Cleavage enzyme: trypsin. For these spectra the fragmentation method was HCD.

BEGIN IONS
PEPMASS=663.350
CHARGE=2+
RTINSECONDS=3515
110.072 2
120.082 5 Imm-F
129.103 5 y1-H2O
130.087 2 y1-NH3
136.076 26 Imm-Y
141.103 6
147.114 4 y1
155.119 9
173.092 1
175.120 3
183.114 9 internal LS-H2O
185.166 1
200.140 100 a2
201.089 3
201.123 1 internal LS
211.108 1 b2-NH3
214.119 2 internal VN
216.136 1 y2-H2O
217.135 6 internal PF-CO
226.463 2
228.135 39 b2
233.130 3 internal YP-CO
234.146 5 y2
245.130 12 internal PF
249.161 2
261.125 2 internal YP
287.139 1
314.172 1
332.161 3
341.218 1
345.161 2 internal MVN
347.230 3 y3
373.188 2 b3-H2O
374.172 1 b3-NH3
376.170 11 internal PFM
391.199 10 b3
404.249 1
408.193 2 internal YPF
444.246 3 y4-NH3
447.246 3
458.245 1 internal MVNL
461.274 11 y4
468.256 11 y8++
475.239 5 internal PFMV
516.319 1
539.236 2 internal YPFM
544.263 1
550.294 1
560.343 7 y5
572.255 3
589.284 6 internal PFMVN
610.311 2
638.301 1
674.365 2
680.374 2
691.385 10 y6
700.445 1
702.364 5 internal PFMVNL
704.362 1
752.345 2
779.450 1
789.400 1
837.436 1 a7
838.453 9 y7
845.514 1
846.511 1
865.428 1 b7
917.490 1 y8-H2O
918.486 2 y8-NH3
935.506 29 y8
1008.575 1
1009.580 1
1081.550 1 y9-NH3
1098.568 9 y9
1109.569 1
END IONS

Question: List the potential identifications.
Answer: NIYPFMVNLSK [near certain]